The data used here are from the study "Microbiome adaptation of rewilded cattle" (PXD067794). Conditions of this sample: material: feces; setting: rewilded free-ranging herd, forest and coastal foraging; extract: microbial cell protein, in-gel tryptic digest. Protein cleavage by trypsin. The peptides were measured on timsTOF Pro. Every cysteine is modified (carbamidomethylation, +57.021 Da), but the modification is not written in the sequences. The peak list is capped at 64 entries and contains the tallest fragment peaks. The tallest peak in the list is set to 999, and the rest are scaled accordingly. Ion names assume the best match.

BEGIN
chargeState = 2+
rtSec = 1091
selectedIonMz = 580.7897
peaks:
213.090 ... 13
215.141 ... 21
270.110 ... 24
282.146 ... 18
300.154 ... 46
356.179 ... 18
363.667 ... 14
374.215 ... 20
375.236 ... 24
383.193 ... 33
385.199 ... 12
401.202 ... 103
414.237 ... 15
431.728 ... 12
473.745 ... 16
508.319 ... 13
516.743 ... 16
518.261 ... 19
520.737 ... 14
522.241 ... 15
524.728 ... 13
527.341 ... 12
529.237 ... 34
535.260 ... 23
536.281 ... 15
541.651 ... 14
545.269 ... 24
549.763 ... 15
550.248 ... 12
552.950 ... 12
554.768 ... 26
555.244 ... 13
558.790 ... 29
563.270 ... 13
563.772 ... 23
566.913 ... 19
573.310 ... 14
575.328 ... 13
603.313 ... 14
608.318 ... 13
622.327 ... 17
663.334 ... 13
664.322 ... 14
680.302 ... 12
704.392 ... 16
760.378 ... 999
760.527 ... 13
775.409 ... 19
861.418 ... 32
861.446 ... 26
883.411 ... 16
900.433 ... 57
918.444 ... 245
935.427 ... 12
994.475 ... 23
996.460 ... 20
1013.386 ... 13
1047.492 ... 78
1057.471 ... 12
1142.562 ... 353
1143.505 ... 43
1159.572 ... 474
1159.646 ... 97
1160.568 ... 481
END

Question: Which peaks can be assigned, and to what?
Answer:
a2	215.14
b3-18	282.15
b3	300.15
y3	375.24
b4-18	383.19
b4	401.20
y4	535.26
y5	663.33
y6	760.38
y7	861.42
y8-18	900.43
y8	918.44
y9	1047.49
prec	1160.57

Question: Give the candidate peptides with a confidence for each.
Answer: LEGTPQCSLR (prob. 0.99)

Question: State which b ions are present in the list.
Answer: b3 and b4.

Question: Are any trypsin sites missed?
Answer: No site was missed.